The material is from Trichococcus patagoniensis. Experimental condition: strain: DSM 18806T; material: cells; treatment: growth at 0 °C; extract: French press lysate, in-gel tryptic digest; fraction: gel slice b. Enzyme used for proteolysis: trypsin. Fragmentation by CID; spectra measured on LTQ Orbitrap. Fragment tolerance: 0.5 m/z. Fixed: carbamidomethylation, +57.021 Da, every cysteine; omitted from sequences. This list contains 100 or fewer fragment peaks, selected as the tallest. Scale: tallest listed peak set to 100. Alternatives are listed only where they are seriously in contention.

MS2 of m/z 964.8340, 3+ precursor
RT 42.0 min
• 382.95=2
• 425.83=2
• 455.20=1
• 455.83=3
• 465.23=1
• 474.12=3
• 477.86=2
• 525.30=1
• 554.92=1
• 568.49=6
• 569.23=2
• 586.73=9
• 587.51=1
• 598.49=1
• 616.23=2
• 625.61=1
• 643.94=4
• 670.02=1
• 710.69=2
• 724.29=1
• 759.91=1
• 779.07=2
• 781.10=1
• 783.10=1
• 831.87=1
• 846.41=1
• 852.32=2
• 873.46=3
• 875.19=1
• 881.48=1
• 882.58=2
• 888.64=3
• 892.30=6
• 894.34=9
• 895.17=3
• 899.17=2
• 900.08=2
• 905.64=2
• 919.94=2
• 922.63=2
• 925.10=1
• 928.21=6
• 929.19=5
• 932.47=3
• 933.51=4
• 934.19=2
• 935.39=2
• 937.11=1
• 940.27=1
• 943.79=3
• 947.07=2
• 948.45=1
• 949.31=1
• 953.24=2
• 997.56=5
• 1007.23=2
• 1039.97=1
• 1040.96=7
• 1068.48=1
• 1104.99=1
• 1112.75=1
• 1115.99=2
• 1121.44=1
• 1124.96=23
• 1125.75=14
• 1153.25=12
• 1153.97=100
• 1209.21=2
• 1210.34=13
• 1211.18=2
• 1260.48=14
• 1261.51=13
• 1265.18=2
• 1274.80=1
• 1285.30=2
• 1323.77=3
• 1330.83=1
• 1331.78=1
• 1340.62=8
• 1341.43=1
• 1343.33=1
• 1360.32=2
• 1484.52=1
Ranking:
  IVCTIGPASESVETLVKLMNAGM(diox)NVAR: 0.50
  IVCTIGPASESVETLVKLM(diox)NAGMNVAR: 0.35
Protein match: Pyruvate kinase (C8U37_10753, A0A2T5ILI6)
Location: 6-32
Organism: Trichococcus patagoniensis
Measured neutral mass: 2891.480 Da
Peak annotations (top candidate):
474.12,b4+
569.23,b5-H2O+
894.34,y25+++
997.56,y18++
1040.96,y19++
1124.96,y21++
1153.97,y22++
1210.34,y23++
1260.48,y24++
1340.62,y25++